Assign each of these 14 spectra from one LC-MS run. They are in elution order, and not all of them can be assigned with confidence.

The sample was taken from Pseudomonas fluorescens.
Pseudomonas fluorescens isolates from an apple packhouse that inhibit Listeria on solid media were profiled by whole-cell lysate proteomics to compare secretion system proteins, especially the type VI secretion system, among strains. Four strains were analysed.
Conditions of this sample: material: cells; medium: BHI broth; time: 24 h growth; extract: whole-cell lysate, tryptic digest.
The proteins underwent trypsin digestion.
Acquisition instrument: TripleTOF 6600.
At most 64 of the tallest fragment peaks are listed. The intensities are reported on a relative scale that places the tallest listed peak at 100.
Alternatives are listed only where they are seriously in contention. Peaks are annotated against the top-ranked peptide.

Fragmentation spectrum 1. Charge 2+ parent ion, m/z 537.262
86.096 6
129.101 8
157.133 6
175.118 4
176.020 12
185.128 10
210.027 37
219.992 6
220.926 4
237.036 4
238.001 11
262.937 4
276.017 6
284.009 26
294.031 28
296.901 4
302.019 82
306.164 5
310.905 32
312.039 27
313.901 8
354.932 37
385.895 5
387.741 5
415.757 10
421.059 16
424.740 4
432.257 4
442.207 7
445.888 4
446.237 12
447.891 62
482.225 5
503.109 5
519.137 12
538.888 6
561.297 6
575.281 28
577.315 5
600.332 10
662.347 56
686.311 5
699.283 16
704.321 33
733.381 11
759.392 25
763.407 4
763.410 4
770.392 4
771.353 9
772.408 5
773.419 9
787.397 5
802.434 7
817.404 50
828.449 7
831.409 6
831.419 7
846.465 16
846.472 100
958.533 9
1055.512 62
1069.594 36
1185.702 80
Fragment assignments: 86.096 imm L/I | 175.118 y1 | 446.237 y4 | 482.225 b4-NH3 | 575.281 y5 | 686.311 y6-H2O | 704.321 y6 | 817.404 y7
ID: QQLEEEAAR
Match probability: 0.90
Intensity explained: 13% | Bonds covered: 5 of 8 | Observed mass: 1072.509 Da | Residues the ladder does not order: E6-A8

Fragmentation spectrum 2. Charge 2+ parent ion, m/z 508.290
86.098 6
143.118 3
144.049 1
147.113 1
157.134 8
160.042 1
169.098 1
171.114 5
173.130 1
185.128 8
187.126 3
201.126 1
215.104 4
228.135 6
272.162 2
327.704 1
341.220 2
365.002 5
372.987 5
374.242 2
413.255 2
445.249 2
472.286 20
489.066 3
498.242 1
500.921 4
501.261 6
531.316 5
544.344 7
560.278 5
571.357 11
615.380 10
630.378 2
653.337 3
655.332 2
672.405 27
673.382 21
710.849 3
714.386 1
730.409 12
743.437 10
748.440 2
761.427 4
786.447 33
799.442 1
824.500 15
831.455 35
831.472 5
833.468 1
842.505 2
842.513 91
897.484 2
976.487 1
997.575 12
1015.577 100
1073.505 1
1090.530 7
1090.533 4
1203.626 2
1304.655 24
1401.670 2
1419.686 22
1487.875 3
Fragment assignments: 86.098 imm L/I | 147.113 y1 | 157.134 a2 | 185.128 b2 | 374.242 y3 | 544.344 y5 | 615.380 y6 | 730.409 y7 | 831.455 y8 | 1015.577 parent
ID: ALTDAGIQVK
Match probability: 0.90
Intensity explained: 32% | Bonds covered: 6 of 9 | Observed mass: 1014.565 Da | Residues the ladder does not order: A1-L2, G6-I7, Q8-V9

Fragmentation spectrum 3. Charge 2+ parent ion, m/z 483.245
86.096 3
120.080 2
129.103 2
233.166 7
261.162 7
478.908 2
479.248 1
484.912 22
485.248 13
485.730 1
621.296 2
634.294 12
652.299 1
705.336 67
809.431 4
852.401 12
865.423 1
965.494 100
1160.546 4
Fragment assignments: 86.096 imm L/I | 120.080 imm F | 233.166 a2 | 261.162 b2 | 634.294 y6 | 705.336 y7 | 852.401 y8 | 965.494 parent
ID: IFAGGDMVR
Match probability: 0.90
Intensity explained: 79% | Bonds covered: 3 of 8 | Observed mass: 964.475 Da | Residues the ladder does not order: G4-R9

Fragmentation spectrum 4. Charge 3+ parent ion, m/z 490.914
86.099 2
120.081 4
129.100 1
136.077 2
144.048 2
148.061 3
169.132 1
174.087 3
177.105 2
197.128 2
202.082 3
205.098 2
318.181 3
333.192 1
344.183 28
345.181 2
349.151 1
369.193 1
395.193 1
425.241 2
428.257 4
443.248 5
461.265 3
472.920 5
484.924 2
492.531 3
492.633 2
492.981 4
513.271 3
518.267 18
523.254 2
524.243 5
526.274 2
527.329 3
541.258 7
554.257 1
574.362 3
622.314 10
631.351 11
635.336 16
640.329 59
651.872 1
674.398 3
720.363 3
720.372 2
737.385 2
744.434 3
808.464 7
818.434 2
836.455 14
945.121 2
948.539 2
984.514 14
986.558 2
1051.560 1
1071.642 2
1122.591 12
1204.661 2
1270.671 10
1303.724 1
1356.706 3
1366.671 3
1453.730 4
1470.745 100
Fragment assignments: 86.099 imm L/I | 120.081 imm F | 174.087 a2 | 202.082 b2 | 333.192 y3 | 349.151 b3 | 526.274 y9^2 | 574.362 y5 | 635.336 y11^2 | 808.464 y7 | 1051.560 y9 | 1122.591 y10 | 1356.706 y12
ID: NSFADQSFLKGTR
Match probability: 0.90
Intensity explained: 14% | Bonds covered: 7 of 12 | Observed mass: 1469.720 Da | Residues the ladder does not order: D5-Q6, S7-F8, L9-K10, G11-R13

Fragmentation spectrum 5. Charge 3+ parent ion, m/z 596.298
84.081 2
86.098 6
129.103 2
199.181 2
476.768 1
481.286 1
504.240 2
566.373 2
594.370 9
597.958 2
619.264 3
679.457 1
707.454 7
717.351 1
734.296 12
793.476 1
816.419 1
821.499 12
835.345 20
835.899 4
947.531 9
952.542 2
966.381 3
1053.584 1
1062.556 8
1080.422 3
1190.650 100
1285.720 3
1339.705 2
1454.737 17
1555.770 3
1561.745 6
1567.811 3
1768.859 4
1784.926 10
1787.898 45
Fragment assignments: 84.081 imm K-NH3 | 86.098 imm L/I | 129.103 y1-H2O | 476.768 b9^2 | 481.286 b5 | 504.240 y6 | 566.373 a6 | 594.370 b6 | 619.264 y7 | 679.457 a7 | 707.454 b7 | 734.296 y8 | 821.499 b8 | 835.345 y9 | 952.542 b9 | 966.381 y10 | 1053.584 b10 | 1080.422 y11
ID: ARPVGILNMTDDGGGDAK
Match probability: 0.90
Intensity explained: 29% | Bonds covered: 8 of 17 | Observed mass: 1785.872 Da | Residues the ladder does not order: A1-G5, G13-K18

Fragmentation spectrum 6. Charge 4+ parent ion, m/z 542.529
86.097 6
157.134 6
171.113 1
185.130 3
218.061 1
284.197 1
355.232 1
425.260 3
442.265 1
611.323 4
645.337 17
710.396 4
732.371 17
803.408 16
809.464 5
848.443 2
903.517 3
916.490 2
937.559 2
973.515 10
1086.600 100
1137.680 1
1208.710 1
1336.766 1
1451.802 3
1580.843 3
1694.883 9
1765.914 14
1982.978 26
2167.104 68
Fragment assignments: 86.097 imm L/I | 157.134 a2 | 185.130 b2 | 425.260 y3 | 611.323 y5 | 710.396 y6 | 809.464 y7 | 937.559 y8 | 1137.680 y10 | 1208.710 y11 | 1336.766 y12 | 1451.802 y13 | 1580.843 y14 | 1694.883 y15 | 1765.914 y16 | 1982.978 y18 | 2167.104 parent
ID: AIGC(cam)ANEDQASLKVVADHIR
Match probability: 0.99
Intensity explained: 48% | Bonds covered: 13 of 19 | Observed mass: 2166.087 Da | Residues the ladder does not order: A1-I2, G3-C4, S11-L12, A16-D17, H18-R20

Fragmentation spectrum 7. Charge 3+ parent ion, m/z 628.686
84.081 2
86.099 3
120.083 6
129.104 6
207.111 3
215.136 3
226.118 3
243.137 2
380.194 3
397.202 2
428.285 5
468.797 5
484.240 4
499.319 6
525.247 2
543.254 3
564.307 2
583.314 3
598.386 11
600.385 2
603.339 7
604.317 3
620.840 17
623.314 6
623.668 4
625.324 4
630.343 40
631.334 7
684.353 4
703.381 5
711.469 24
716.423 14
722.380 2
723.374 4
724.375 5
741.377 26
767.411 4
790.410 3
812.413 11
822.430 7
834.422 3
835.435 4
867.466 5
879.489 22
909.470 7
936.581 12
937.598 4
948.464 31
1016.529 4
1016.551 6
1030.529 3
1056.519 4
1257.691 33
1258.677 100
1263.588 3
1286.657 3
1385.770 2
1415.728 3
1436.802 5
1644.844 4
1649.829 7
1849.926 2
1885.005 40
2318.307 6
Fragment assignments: 84.081 imm K-NH3 | 86.099 imm L/I | 428.285 y4 | 468.797 y9^2 | 499.319 y5 | 598.386 y6 | 684.353 b13-H2O^2 | 703.381 b7 | 711.469 y7 | 834.422 b8 | 936.581 y9 | 948.464 b9 | 1286.657 b12
ID: KLAASMTMNPQLVAPIAK
Match probability: 0.90
Intensity explained: 20% | Bonds covered: 7 of 17 | Observed mass: 1883.036 Da | Residues the ladder does not order: K1-T7, P10-Q11, P15-K18

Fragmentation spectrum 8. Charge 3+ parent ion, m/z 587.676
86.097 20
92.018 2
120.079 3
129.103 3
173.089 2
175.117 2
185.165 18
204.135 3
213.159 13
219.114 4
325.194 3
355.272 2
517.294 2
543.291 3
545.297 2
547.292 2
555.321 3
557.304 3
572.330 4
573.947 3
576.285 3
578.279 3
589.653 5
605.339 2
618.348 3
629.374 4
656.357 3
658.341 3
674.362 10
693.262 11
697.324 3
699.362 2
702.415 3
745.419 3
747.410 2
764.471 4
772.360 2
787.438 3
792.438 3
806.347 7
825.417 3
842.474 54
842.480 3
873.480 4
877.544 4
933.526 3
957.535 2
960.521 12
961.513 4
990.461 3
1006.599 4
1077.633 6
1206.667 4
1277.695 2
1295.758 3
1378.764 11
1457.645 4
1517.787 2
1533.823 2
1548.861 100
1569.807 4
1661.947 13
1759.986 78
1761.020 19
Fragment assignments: 86.097 imm L/I | 129.103 y1-H2O | 185.165 a2 | 204.135 y2 | 213.159 b2 | 764.471 y7 | 877.544 y8 | 1006.599 y9 | 1077.633 y10 | 1206.667 y11 | 1277.695 y12 | 1295.758 b13 | 1378.764 y13 | 1548.861 y15 | 1661.947 y16 | 1761.020 parent
ID: VLGITAEAEIGKIYVGK
Match probability: 0.99
Intensity explained: 44% | Bonds covered: 11 of 16 | Observed mass: 1760.006 Da | Residues the ladder does not order: G3-I4, G11-I13, Y14-V15, G16-K17

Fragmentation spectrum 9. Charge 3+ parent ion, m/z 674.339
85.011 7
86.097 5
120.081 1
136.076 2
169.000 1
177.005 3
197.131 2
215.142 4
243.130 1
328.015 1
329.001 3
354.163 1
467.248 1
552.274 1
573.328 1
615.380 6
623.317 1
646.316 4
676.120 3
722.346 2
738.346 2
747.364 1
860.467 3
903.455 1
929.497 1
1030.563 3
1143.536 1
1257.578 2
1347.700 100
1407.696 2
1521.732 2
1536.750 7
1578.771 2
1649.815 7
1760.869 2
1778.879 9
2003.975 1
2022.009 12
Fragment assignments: 86.097 imm L/I | 120.081 imm F | 215.142 a2 | 243.130 b2 | 354.163 b3-H2O | 467.248 b4-H2O | 615.380 y6 | 860.467 y8 | 1143.536 b9-H2O | 1257.578 b10-H2O | 1407.696 y12 | 1536.750 y13 | 1649.815 y14 | 1760.869 y15-H2O | 1778.879 y15
ID: EIELEDRFENMGAQLVK
Match probability: 0.90
Intensity explained: 25% | Bonds covered: 6 of 16 | Observed mass: 2019.995 Da | Residues the ladder does not order: E1-I2, D6-E9, N10-M11, G12-K17

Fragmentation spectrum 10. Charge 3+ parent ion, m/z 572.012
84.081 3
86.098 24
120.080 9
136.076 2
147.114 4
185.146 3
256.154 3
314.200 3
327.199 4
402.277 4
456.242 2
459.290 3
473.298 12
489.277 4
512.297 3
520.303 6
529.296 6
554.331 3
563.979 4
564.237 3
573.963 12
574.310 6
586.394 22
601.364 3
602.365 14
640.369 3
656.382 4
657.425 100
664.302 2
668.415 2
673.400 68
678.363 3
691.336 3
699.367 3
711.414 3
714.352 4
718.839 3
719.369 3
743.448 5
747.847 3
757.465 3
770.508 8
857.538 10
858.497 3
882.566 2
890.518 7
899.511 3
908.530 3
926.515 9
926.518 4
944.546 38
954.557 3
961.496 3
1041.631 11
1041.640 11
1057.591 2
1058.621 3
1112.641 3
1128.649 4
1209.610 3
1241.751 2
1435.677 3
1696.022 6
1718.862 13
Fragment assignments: 84.081 imm K-NH3 | 86.098 imm L/I | 120.080 imm F | 147.114 y1 | 314.200 y3-NH3 | 327.199 int. AIAA | 402.277 y4 | 456.242 int. PSSLA | 473.298 y5 | 489.277 b4 | 520.303 b10-H2O^2 | 529.296 b10^2 | 586.394 y6 | 602.365 b5 | 656.382 b6-NH3 | 657.425 y7 | 673.400 b6 | 770.508 y8 | 857.538 y9 | 926.515 b9-H2O | 1041.631 y11 | 1057.591 b10 | 1112.641 y12 | 1128.649 b11
ID: KNVFLAPSSLAIAALAK
Match probability: 0.99
Intensity explained: 64% | Bonds covered: 10 of 16 | Observed mass: 1713.014 Da | Residues the ladder does not order: K1-F4, P7-S8, A14-A16

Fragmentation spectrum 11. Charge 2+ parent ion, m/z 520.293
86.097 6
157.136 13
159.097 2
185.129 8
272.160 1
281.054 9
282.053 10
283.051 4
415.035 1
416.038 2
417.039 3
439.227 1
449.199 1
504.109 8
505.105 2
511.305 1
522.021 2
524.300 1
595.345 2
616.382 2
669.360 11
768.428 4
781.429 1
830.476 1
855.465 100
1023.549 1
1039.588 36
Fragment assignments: 86.097 imm L/I | 157.136 a2 | 185.129 b2 | 272.160 b3 | 669.360 y5 | 768.428 y6 | 855.465 y7 | 1039.588 parent
ID: AISVFDLFK
Match probability: 0.45
Not ruled out: ALSVFDLFK 0.45
I/L variants: identical fragment masses.
Observed mass: 1038.571 Da

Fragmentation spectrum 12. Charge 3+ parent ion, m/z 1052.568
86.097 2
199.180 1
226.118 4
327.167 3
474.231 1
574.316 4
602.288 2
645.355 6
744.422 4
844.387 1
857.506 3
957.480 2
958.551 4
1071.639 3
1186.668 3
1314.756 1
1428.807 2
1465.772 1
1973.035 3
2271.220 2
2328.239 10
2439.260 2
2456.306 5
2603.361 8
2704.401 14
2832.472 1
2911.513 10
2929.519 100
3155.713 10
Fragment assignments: 86.097 imm L/I | 199.180 a2 | 226.118 int. PQ | 327.167 int. PQT | 474.231 int. PQTF | 574.316 y5 | 602.288 int. PQTFQ | 645.355 y6 | 744.422 y7 | 857.506 y8 | 958.551 y9 | 1071.639 y10 | 1186.668 y11 | 1314.756 y12 | 1428.807 y13 | 1973.035 y18 | 2271.220 y21 | 2328.239 y22 | 2439.260 y23-NH3 | 2456.306 y23 | 2603.361 y24 | 2704.401 y25 | 2832.472 y26 | 2911.513 y27-H2O | 2929.519 y27
ID: LLPQTFQGGQITTNDLNKDLTLVAGQIEK
Match probability: 0.99
Intensity explained: 94% | Bonds covered: 17 of 28 | Observed mass: 3154.682 Da | Residues the ladder does not order: G9-I11, T12-L16, G25-K29

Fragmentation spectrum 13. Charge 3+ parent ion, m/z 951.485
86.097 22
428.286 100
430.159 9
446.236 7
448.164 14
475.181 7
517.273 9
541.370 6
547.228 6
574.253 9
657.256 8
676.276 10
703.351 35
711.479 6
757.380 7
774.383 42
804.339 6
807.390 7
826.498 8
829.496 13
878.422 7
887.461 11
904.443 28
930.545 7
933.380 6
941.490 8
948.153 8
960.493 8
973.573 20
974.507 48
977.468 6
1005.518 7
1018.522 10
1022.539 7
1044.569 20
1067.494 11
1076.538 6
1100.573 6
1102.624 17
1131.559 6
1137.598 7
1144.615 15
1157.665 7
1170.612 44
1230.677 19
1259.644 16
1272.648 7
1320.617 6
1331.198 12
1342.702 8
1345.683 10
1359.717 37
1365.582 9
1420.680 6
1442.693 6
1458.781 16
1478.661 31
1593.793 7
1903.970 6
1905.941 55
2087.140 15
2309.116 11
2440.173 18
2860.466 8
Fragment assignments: 86.097 imm L/I | 446.236 y4 | 517.273 y5 | 703.351 y6 | 774.383 y7 | 887.461 b8 | 974.507 y9 | 1100.573 b10 | 1144.615 y11 | 1259.644 y12 | 1345.683 b13 | 1593.793 b15 | 2309.116 y22 | 2440.173 y23
ID: SLVLMDEVGRGTSTFDGLSLAWAAAER
Match probability: 0.90
Intensity explained: 27% | Bonds covered: 12 of 26 | Observed mass: 2851.433 Da | Residues the ladder does not order: S1-L4, D6-V8, G9-R10, G11-S13, T14-F15, G17-L18, S19-L20, A24-R27

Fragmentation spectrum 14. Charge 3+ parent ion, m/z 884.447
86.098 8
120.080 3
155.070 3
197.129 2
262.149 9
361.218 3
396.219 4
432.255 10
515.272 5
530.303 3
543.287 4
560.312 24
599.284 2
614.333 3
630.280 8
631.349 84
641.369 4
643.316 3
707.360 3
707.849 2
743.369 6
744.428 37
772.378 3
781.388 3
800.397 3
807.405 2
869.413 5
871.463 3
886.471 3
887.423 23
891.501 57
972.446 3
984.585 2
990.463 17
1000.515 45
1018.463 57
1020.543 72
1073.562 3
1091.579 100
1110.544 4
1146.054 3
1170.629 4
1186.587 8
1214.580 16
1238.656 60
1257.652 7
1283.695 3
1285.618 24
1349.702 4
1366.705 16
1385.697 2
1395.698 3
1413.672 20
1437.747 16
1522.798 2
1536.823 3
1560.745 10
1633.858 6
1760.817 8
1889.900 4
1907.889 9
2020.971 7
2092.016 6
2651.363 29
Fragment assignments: 86.098 imm L/I | 120.080 imm F | 197.129 int. PV | 262.149 y2 | 361.218 y3 | 432.255 y4 | 543.287 y5-NH3 | 560.312 y5 | 599.284 b12-NH3^2 | 630.280 b6 | 631.349 y6 | 643.316 b13^2 | 743.369 b7 | 744.428 y7 | 800.397 b8 | 869.413 b9-H2O | 887.423 b9 | 891.501 y8 | 990.463 a10 | 1018.463 b10 | 1020.543 y9 | 1073.562 y10-H2O | 1091.579 y10 | 1110.544 b21^2 | 1146.054 b22^2 | 1186.587 b23-H2O^2 | 1214.580 b12 | 1238.656 y11 | 1285.618 b13 | 1366.705 y12 | 1413.672 b14 | 1437.747 y13 | 1536.823 y14 | 1560.745 b15 | 1633.858 y15 | 1760.817 b17 | 1889.900 b18-H2O | 1907.889 b18 | 2020.971 b19 | 2092.016 b20
ID: TREGADLGSMPVAQFAEFLAQAVSR
Match probability: 0.99
Intensity explained: 84% | Bonds covered: 18 of 24 | Observed mass: 2650.319 Da | Residues the ladder does not order: T1-D6, S24-R25